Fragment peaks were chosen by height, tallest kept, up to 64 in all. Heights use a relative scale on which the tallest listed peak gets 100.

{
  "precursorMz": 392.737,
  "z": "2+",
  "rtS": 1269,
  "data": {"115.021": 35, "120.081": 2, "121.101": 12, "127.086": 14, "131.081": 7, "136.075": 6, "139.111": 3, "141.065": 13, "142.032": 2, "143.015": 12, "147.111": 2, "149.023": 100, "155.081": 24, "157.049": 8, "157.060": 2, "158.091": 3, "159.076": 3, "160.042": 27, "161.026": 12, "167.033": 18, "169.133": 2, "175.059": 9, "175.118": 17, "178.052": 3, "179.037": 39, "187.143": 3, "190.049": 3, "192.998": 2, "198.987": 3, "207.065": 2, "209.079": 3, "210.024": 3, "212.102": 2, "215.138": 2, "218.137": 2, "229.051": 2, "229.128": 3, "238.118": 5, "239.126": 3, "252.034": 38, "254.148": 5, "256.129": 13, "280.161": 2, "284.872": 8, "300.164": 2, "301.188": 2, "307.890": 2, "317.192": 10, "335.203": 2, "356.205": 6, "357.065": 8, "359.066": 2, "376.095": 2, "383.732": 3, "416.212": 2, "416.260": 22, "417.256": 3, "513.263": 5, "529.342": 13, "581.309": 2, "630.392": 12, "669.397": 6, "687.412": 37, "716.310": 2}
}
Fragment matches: y1+ +R 175.118, y3+ +AA 317.192, y4+ +V 416.260, y5+ +I 529.342, y6+ +T 630.392, y7+ +G 687.412, b2+ +PG 155.081, b3+ +T 256.129, y1-NH3+ 158.091, y2-NH3+ 229.128, y3-NH3+ 300.164, y7-H2O+ 669.397, y7-H2O++ 335.203, b3-H2O+ 238.118, a2+ 127.086, prec-H2O++ 383.732
ID: PGTIVAAR
Confidence: 0.50
Also possible: PGTLVAAR (0.50)
These differ only by I and L, which have the same mass.

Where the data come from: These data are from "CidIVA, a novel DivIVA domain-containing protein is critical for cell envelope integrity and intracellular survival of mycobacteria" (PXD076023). The digesting enzyme was trypsin. Which instrument and fragmentation? orbitrap and HCD.